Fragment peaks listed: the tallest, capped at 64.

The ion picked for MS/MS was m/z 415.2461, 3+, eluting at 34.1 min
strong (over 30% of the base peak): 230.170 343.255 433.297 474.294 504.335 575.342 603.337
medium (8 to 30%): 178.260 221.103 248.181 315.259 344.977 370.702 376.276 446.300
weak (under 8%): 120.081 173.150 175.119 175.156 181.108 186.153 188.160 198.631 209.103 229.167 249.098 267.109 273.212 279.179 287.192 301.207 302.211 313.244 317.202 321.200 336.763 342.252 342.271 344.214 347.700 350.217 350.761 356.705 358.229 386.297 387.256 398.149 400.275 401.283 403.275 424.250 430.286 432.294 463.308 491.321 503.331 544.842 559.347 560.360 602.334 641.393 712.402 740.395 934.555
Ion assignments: y1 376.276, y2 433.297, y3 504.335, y4 641.393, y4++ 321.200, b1 343.255, b2 474.294, b3 603.337, b4 740.395, b4++ 370.702, a1 315.259, a2 446.300, a3 575.342, a4 712.402, internal HA-CO 181.108, internal HA 209.103, internal EH-H2O 249.098, internal EH 267.109, internal MEH 398.149, tag ion 230.170
Shortlist: {"[+229.1629]-IMEHAGK[+229.1629]": "99%"}
Mods: a TMT 6/10/11-plex tag on the N-terminus and a TMT 6/10/11-plex tag on K7
Mass error: +0.4 ppm
Matched intensity: 76%
Bonds covered: 6 of 6
Neutral mass: 1242.716 Da
Stretches of unproven order: none

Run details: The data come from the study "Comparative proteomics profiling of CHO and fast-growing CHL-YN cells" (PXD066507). Species: Cricetulus griseus. Recorded for this sample: tmt channels: CHO-K1-IgG cells, CHL-YN-IgG cells, lung tissue (triplicates); fraction: 12. Digestion enzyme: trypsin. Precursors were fragmented using HCD; instrument: Orbitrap Fusion Lumos.